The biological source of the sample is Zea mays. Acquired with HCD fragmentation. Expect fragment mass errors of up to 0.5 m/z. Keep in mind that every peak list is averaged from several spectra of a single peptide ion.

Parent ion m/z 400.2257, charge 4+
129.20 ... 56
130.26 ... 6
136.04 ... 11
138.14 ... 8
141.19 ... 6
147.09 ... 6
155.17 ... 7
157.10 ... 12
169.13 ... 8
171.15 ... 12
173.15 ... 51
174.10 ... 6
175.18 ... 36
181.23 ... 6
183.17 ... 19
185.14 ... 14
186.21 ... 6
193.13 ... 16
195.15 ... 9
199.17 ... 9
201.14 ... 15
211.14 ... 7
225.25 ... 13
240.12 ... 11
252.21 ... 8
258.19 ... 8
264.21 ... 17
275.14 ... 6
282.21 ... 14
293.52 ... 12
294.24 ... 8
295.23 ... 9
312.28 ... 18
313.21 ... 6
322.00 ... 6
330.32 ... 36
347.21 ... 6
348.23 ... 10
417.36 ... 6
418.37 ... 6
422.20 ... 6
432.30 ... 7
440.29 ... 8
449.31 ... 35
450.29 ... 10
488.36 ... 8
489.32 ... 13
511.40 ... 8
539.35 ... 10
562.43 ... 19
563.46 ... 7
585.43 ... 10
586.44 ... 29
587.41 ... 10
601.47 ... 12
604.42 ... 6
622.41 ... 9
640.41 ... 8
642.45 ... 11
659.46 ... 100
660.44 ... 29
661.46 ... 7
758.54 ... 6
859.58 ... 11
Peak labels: {"175.18": "y(1)", "312.28": "y(2)", "449.31": "y(3)", "225.25": "y(3)^2", "562.43": "y(4)", "659.46": "y(5)", "330.32": "y(5)^2", "758.54": "y(6)", "859.58": "y(7)", "201.14": "b(2)", "640.41": "b(7)", "294.24": "y(2)-H2O", "295.23": "y(2)-NH3", "432.30": "y(3)-NH3", "183.17": "b(2)-H2O", "622.41": "b(7)-H2O", "173.15": "a(2)", "450.29": "y(3) M+1", "563.46": "y(4) M+1", "660.44": "y(5) M+1"}
Top candidate: VTPPSTGVTVPLHHR
Probability: 99%
PTMs: none
Formula: C71H116N22O20
Monoisotopic mass: 1596.8736 Da
Backbone bonds with an ion: 9 of 14
Order taken from the database: V1-T2, P3-G7